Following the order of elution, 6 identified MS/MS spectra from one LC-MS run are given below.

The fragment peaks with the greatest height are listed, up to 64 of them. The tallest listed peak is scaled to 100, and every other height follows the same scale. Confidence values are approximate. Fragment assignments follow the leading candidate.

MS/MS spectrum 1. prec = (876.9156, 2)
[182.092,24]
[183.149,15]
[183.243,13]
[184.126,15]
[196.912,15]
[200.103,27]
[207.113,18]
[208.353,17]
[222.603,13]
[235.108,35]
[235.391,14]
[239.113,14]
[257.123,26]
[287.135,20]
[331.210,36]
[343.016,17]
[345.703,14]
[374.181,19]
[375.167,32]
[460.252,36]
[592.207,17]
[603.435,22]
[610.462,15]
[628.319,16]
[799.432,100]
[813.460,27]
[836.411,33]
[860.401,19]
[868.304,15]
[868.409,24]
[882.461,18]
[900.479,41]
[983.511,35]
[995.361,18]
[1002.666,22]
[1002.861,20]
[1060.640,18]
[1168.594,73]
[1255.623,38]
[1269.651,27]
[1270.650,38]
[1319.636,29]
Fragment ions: y3 +GVR at 331.210, y4 +E at 460.252, y7 +PLE at 799.432, y8 +T at 900.479, b2 +QA at 200.103, b3 +G at 257.123, y8-H2O at 882.461, y9-CH4SO at 983.511, y11-CH4SO at 1168.594, y12-CH4SO at 1269.651, b2-H2O at 182.092, b3-H2O at 239.113, precursor-NH3²⁺ at 868.409, int(TGQ) at 287.135, y12-CH4SO+i at 1270.650
Plausible peptides:
- QAGYTGQM[Oxidation]TPLEEGVR: 90%
Modifications: oxidation on M8; Chemical formula: C73H117N21O27S; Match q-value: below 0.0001; Protein: ADP-L-glycero-D-manno-heptose-6-epimerase (rfaD, Q8KCZ9); Species: Chlorobaculum tepidum; Neutral mass: 1751.817 Da; Stretches of unproven order: Q1-A2, Y4-M8, P10-E12, G14-R16

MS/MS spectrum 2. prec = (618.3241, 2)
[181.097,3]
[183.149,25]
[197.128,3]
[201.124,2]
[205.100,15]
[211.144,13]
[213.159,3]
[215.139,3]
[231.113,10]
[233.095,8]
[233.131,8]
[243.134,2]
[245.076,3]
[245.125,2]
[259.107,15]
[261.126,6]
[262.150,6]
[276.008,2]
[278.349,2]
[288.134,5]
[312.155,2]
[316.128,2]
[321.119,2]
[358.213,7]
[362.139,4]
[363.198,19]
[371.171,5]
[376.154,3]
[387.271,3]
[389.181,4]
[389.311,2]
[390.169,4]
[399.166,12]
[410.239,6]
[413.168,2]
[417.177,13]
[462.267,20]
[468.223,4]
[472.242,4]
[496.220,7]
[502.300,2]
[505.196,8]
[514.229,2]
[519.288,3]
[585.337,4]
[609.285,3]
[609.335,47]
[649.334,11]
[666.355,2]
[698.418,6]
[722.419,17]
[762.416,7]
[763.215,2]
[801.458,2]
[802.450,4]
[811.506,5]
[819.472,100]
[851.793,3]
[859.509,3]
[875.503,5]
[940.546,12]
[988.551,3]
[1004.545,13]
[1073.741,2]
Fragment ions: y2 +SR at 262.150, y3 +T at 363.198, y4 +V at 462.267, y5 +F at 609.335, y6 +L at 722.419, y7 +P at 819.472, y7²⁺ at 410.239, b2 +[Gln->pyro-Glu]-QF at 259.107, b3 +G at 316.128, b4 +T at 417.177, b5 +P at 514.229, y2-NH3 at 245.125, y7-H2O at 801.458, y7-NH3 at 802.450, b4-H2O at 399.166, b5-H2O at 496.220, a2 at 231.113, a3 at 288.134, a4 at 389.181, int(PL-CO) at 183.149, int(VT) at 201.124, int(PL) at 211.144, int(PLF) at 358.213
Plausible peptides:
- [Gln->pyro-Glu]-QFGTPLFVTSR: 99%
Modifications: cyclisation to pyroglutamate on the N-terminus; Chemical formula: C58H86N14O16; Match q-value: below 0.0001; Protein: Diaminopimelate decarboxylase (lysA, Q8KCP2); Species: Chlorobaculum tepidum; Neutral mass: 1234.634 Da; Stretches of unproven order: Q1-F2, S10-R11

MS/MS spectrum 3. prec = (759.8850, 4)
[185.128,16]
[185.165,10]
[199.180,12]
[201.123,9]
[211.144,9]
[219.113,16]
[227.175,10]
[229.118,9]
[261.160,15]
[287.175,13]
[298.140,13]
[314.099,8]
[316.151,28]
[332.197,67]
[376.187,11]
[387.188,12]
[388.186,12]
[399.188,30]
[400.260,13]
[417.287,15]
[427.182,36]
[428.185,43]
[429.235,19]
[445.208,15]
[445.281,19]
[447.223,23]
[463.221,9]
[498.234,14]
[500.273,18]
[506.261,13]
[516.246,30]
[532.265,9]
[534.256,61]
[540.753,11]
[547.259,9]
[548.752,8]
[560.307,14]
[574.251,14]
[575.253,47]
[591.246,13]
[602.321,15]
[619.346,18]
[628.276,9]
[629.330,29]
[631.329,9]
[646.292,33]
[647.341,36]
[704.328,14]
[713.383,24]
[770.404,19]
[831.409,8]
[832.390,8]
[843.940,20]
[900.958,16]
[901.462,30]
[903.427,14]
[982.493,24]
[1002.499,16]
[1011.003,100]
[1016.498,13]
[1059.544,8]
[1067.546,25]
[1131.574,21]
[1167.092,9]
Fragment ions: y4 at 532.265, y5 +V at 631.329, y7 +AE at 831.409, y12²⁺ at 713.383, y13²⁺ +N at 770.404, y14²⁺ +F at 843.940, y15²⁺ +N at 900.958, y17²⁺ +GY at 1011.003, y18²⁺ +L at 1067.546, y20²⁺ +GA at 1131.574, y21²⁺ +A at 1167.092, b6 at 591.246, b7 +L at 704.328, b9 +AG at 832.390, b10 +A at 903.427, b11 +L at 1016.498, b19²⁺ at 982.493, y15²⁺+i at 901.462
Plausible peptides:
- M[Oxidation]DSGIALAGALGYNFNPVRLEAEVGYHR: 90%
Modifications: oxidation on M1; Chemical formula: C134H206N38O41S; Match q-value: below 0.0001; Protein: Hemagglutinin-related protein (CT0068, Q8KGA0); Species: Chlorobaculum tepidum; Neutral mass: 3035.511 Da; Stretches of unproven order: M1-A6, G12-Y13, P17-R19, L20-E21, A22-E23, G25-R28

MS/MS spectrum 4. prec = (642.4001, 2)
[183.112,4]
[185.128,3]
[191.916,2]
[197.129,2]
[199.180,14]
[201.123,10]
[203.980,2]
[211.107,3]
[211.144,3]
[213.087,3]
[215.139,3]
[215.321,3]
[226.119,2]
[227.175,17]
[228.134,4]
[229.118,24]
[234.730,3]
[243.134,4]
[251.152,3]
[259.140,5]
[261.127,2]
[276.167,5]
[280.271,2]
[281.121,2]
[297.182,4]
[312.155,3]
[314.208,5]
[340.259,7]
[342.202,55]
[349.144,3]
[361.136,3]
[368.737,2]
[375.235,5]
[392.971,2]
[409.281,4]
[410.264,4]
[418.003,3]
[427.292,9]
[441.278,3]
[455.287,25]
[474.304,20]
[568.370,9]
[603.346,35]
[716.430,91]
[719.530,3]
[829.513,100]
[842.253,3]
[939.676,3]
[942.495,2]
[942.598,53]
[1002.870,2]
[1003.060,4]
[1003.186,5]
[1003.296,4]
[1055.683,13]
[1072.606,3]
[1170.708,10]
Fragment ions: y2 +TR at 276.167, y3 +V at 375.235, y4 +V at 474.304, y5 +E at 603.346, y6 +I at 716.430, y7 +L at 829.513, y8 +L at 942.598, y9 +I at 1055.683, y10 +D at 1170.708, b2 +LD at 229.118, b3 +I at 342.202, b4 +L at 455.287, b5 +L at 568.370, y2-NH3 at 259.140, b2-H2O at 211.107, a2 at 201.123, a3 at 314.208, a4 at 427.292, int(IL-CO) at 199.180, int(IE-CO) at 215.139, int(IL) at 227.175, int(IE) at 243.134, int(ILL) at 340.259
Plausible peptides:
- LDILLIEVVTR: 99%
Modifications: none; Chemical formula: C59H106N14O17; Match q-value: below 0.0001; Protein: Phosphoribosylaminoimidazole-succinocarboxamide synthase (purC, Q8KDT4); Species: Chlorobaculum tepidum; Neutral mass: 1282.786 Da; Stretches of unproven order: T10-R11

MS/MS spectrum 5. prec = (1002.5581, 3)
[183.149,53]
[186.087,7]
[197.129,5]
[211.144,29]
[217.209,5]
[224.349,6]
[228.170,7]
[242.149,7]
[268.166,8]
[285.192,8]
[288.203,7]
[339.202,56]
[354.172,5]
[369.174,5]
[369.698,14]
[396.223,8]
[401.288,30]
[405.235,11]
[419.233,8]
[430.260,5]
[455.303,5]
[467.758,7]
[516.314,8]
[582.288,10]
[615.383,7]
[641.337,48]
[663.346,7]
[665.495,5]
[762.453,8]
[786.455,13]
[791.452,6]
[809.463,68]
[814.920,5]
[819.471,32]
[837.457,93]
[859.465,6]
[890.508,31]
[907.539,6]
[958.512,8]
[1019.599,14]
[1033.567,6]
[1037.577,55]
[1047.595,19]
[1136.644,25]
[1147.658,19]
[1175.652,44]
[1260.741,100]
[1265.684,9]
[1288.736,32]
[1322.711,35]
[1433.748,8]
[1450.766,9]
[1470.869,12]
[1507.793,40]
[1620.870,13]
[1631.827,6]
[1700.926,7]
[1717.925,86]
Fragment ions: y2 +IR at 288.203, y3 +L at 401.288, y4 +D at 516.314, y5 +V at 615.383, y6 +F at 762.453, y7 +G at 819.471, y8 +A at 890.508, y9 +F at 1037.577, y10 +V at 1136.644, y11 +E at 1265.684, y12 +G at 1322.711, y13 +Q at 1450.766, y14 +G at 1507.793, y15 +I at 1620.870, y16 +P at 1717.925, y16²⁺ at 859.465, b6 at 641.337, b7²⁺ +P at 369.698, b8 +V at 837.457, b8²⁺ at 419.233, b9²⁺ +P at 467.758, b10 +I at 1047.595, b11 +Q at 1175.652, b12 +I at 1288.736, y13-NH3 at 1433.748, a8 at 809.463, a10 at 1019.599, a11 at 1147.658, a12 at 1260.741, int(PI-CO) at 183.149, int(AN) at 186.087, int(PV) at 197.129, int(PI) at 211.144, int(IQ) at 242.149, int(PIG) at 268.166, int(PIQ) at 339.202, int(PIGQ) at 396.223, int(PIGQGE) at 582.288
Plausible peptides:
- ERLGANPVPIQIPIGQGEVFAGFVDLIR: 98%
Modifications: none; Chemical formula: C138H221N37O38; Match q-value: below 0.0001; Protein: Elongation factor G (fusA-1, Q8KAG9); Species: Chlorobaculum tepidum; Neutral mass: 3004.652 Da; Stretches of unproven order: E1-N6, I27-R28

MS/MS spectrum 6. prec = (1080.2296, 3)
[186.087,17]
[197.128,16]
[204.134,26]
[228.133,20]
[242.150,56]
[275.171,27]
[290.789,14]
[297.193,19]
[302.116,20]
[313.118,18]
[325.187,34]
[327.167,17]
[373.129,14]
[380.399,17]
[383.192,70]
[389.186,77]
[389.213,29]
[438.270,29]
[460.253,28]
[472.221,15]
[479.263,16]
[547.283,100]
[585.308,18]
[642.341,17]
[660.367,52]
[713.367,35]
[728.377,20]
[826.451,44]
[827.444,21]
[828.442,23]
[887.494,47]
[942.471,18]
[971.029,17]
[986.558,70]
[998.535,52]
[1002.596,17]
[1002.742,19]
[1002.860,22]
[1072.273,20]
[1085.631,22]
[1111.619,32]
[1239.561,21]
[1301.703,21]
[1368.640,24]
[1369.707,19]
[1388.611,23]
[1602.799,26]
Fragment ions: y2 +GK at 204.134, y3 +A at 275.171, y4 +N at 389.213, y5 +A at 460.253, y6 +S at 547.283, y7 +I at 660.367, y9 +NI at 887.494, y10 +V at 986.558, y11 +V at 1085.631, y13 +SE at 1301.703, y15 +DW at 1602.799, b3 +AGI at 242.150, b4 +M[Oxidation] at 389.186, b8 at 713.367, b9 +I at 826.451, b11 +TA at 998.535, b12 +I at 1111.619, b15 +NGS at 1369.707, b4-CH4SO at 325.187, b6-CH4SO at 479.263, int(AN) at 186.087, int(PV) at 197.128, int(IN) at 228.133, int(DW) at 302.116, int(PVAD) at 383.192, int(PGGLI) at 438.270, int(VADW) at 472.221
Plausible peptides:
- AGIM[Oxidation]PGGLITAINGSPVADWSEVVNIISANAGK: 99%
Modifications: oxidation on M4; Chemical formula: C142H232N38O46S; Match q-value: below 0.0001; Protein: Zinc metalloprotease (CT0124, Q8KG44); Species: Chlorobaculum tepidum; Neutral mass: 3237.667 Da; Stretches of unproven order: A1-I3, P5-L8, T10-A11, N13-S15, P16-A18, D19-W20, S21-E22, N25-I26, G32-K33
Likely also present: LRDVSYFGDADQFSFTGSADDDVVYQYR [z=3] - y5 at 728.377, y6 at 827.444, y7 at 942.471, b11 at 1239.561

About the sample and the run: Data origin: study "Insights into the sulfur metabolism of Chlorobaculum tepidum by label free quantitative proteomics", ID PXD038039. This sample is of Chlorobaculum tepidum TLS origin. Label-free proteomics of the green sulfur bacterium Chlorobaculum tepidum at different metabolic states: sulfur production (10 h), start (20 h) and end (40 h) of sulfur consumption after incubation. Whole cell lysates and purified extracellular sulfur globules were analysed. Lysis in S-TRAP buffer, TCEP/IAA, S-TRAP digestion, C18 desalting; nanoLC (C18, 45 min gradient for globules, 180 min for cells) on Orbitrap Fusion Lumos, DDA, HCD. Conditions of this sample: material: whole cell lysate; time: 40 hours post incubation. Digestion enzyme: trypsin. Fragment ions were generated by HCD.